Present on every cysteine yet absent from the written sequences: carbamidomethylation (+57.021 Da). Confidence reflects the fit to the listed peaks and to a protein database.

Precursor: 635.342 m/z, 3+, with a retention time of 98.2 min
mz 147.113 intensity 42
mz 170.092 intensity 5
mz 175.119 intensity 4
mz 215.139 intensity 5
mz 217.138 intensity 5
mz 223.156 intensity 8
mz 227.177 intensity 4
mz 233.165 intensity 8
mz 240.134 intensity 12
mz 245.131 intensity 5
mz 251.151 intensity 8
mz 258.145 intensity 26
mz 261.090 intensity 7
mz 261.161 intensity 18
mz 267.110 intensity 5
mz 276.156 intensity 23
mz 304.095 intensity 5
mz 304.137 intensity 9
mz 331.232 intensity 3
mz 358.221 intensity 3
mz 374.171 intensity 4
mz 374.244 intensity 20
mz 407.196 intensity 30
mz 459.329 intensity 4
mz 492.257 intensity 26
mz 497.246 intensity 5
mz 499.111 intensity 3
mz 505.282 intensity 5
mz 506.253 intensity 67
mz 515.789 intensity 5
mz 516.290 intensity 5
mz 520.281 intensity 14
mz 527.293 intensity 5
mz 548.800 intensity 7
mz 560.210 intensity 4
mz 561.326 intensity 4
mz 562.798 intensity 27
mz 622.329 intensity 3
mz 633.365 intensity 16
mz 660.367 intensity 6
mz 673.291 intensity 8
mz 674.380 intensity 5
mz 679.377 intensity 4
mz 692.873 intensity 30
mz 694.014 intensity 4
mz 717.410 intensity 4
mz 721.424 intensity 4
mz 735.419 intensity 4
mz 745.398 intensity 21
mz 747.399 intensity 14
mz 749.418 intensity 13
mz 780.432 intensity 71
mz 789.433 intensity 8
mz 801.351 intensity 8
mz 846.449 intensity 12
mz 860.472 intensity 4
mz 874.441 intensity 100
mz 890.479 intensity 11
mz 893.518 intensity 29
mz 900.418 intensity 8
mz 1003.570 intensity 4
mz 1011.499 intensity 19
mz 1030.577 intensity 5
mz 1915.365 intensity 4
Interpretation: GALREFAEHIFLLMEK (confidence 0.99)
Intensity explained: 77%; Cleavages seen: 10 of 15; Protein match: N-acylneuraminate cytidylyltransferase (CMAS, Q3SZM5); Position in protein: 412-427; Protein's organism: Bos taurus; Precursor neutral mass: 1903.004 Da; Residues the ladder does not order: G1-E5, F6-A7
Fragment annotation: y1 = 147.11, internal LM-28 = 217.14, internal HI-28 = 223.16, internal LL = 227.18, internal IF-28 = 233.17, internal LM = 245.13, internal HI = 251.15, y2-18 = 258.15, internal ME = 261.09, internal IF = 261.16, internal EH = 267.11, y2 = 276.16, internal IFL = 374.24, y3 = 407.20, b9-18^2 = 497.25, internal FLLM = 505.28, b9^2 = 506.25, y8^2 = 515.79, y8^2 13C = 516.29, y4 = 520.28, b5 = 527.29, b10^2 = 562.80, y5 = 633.37, b12^2 = 692.87, a7 = 717.41, b7 = 745.40, b13^2 = 749.42, y6 = 780.43, a8 = 846.45, b8 = 874.44, y7 = 893.52, b9 = 1011.50, y8 = 1030.58

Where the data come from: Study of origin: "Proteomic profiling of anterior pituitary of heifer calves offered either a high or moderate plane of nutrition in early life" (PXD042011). Source organism: Bos taurus. Peptides were produced with trypsin as the protease. Instrument = Q Exactive HF; fragmentation = HCD.